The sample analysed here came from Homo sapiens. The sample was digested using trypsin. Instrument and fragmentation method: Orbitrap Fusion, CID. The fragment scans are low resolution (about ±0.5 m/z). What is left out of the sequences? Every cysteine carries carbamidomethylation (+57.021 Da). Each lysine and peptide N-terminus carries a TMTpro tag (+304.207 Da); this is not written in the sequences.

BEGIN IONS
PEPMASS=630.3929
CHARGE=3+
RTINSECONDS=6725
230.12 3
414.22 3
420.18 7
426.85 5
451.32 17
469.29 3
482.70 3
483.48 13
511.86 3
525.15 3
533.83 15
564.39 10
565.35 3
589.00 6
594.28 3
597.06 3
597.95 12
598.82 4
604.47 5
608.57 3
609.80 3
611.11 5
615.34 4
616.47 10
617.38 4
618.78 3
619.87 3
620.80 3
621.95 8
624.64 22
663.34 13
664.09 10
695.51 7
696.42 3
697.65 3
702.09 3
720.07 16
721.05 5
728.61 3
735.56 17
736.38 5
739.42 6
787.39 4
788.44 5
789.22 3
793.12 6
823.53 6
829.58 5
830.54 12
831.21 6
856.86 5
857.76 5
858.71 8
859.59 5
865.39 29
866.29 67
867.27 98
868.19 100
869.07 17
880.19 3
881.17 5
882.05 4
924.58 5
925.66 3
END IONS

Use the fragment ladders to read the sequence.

The 3+ precursor at m/z 630.3929 corresponds to a neutral mass of 1888.157 Da.

The y ladder begins at 19.018 (water plus a proton) and is read from the C-terminus:
y1 451.32: +432.30 = K(+304.21)
y2 564.39: +113.07 = L/I
y3 695.51: +131.12 = M
y4 823.53: +128.02 = Q
y5 924.58: +101.05 = T
Step from the last y ion to MH+: 964.58 = a gap, not read here

That gives {964.58}TQMLK; these steps do not settle the rest. Any L could be I.

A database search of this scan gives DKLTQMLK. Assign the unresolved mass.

(+304.21)-DK(+304.21)L weighs 964.620, for the gap of 964.58.
Whole peptide: calculated 1888.164 Da, measured 1888.157.

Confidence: 99%
Peak assignments:
m/z 420.18: b1
m/z 451.32: y1
m/z 483.48: b3++
m/z 533.83: b4++
m/z 564.39: y2
m/z 565.35: y2 iso1
m/z 597.95: b5++
m/z 624.64: parent-H2O+++
m/z 663.34: b6++
m/z 695.51: y3
m/z 696.42: y3 iso1
m/z 720.07: b7++
m/z 735.56: y7++
m/z 823.53: y4
m/z 924.58: y5
m/z 925.66: y5 iso1